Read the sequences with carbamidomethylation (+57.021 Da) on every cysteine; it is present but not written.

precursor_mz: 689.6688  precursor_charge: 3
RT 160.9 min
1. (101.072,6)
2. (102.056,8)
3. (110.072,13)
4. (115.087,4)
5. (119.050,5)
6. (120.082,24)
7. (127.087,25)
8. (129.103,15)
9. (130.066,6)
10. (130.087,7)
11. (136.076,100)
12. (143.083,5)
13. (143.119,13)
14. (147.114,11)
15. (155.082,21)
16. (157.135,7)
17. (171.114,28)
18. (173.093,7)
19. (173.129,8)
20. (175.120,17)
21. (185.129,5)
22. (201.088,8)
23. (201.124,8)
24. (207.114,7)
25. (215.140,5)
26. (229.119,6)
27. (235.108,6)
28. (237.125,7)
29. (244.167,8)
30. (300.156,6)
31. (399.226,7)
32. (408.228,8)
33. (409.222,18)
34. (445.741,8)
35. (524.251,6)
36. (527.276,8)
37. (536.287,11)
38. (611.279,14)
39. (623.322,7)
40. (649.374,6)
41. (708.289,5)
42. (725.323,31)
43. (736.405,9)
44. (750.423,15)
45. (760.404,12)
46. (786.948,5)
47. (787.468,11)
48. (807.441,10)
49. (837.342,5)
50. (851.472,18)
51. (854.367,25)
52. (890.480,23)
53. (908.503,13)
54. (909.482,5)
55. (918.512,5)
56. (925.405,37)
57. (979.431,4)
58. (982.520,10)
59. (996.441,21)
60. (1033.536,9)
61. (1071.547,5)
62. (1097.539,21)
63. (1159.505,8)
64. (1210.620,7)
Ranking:
1. GPPGVSGALATYAAENSDSFR (very strong)
Modifications: none
Theoretical neutral mass: 2065.9705 Da
Backbone bonds with an ion: 14 of 20
Organism: Homo sapiens
Precursor neutral mass: 2065.985 Da
Peak labels: 136.076 Y immonium, 925.405 y8, 725.323 y6, 854.367 y7, 127.087 a2, 120.082 F immonium, 890.480 b11-H2O, 996.441 y9, 155.082 b2, 409.222 y3, 175.120 y1, 611.279 y5, 908.503 b11, 807.441 b10, 736.405 b9, 201.088 int AE, 408.228 b5, 1159.505 y10, 102.056 E immonium, 173.093 int AT, 207.114 int YA-CO, 157.135 int AL-CO, 623.322 b8, 524.251 y4, 235.108 int YA, 143.083 int AA, 837.342 y7-NH3, 708.289 y6-NH3, 1071.547 b12, 185.129 int AL, 979.431 y9-NH3, 115.087 int AA-CO

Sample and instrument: In terms of species, the sample is from Homo sapiens. Experimental condition: material: cell line; clinical group: cervical cancer; strain: ME180. The protein sample was treated with trypsin for digestion. Fragmentation used: HCD.